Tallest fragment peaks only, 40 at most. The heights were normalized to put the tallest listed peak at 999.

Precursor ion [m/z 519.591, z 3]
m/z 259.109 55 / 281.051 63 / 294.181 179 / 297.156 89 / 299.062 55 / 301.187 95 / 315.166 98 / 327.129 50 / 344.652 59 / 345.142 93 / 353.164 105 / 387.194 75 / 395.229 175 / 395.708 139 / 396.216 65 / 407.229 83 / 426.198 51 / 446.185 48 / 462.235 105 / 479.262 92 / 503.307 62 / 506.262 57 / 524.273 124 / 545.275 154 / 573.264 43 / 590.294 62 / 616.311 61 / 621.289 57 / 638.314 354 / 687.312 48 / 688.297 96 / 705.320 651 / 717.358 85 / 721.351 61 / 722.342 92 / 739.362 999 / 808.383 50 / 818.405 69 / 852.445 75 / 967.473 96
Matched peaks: y2 +FK (294.181); y3 +T (395.229); y4 +E (524.273); y5 +N (638.314); y6 +T (739.362); y7 +I (852.445); y8 +D (967.473); b3 +GKE (315.166); b4 +F (462.235); b5 +Q (590.294); b6 +D (705.320); b6^2 (353.164); b7 +I (818.405); y4-H2O (506.262); y5-NH3 (621.289); y6-H2O (721.351); y6-NH3 (722.342); b3-H2O (297.156); b5-NH3 (573.264); b6-H2O (687.312); b6-NH3 (688.297); b6-NH3^2 (344.652); internal-TNE-H2O (327.129); internal-TNE (345.142)
Candidates, best first:
* GKEFQDITNETFK (confidence 0.99)
Explained intensity: 76%
Backbone bonds with an ion: 9 of 12
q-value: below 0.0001
Protein: Alkyl hydroperoxide reductase C (HNV28_27645, A0A7Y4IMZ5)
Organism: Myxococcus xanthus
Neutral mass: 1555.751 Da
Order taken from the database: G1-E3, F12-K13

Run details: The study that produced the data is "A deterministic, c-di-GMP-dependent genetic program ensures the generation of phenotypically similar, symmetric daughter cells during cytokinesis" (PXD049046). Species sampled: Myxococcus xanthus. Sample conditions: material: cells; treatment: biotin 100 µM and cephalexin 35 µg/ml; time: 4 h; medium: 1% CTT liquid medium; extract: streptavidin enrichment of biotinylated proteins, on-bead tryptic digest. Protein cleavage by trypsin. Peptides were fragmented with HCD and the spectra were recorded on Orbitrap Exploris 480.